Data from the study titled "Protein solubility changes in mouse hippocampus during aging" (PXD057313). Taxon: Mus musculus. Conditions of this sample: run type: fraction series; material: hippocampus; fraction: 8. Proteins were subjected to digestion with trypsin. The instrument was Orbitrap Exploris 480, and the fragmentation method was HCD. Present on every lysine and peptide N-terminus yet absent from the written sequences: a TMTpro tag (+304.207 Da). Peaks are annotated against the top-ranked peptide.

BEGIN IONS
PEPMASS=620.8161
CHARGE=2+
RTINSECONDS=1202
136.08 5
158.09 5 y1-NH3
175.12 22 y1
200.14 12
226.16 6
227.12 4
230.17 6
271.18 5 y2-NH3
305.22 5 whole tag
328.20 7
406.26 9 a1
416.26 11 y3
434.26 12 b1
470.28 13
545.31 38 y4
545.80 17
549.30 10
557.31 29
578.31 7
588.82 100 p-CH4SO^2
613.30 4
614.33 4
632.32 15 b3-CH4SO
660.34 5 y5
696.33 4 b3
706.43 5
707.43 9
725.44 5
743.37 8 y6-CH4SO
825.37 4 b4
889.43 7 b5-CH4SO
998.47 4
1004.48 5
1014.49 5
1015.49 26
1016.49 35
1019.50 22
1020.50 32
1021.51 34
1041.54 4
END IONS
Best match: EM(+15.99)DEQIR - near certain, 99%
Monoisotopic mass: 1239.6090 Da; Precursor mass error: +7.0 ppm; Backbone bonds with an ion: 5 of 6; Neutral mass: 1239.618 Da; Order not shown by the fragments: Q5-I6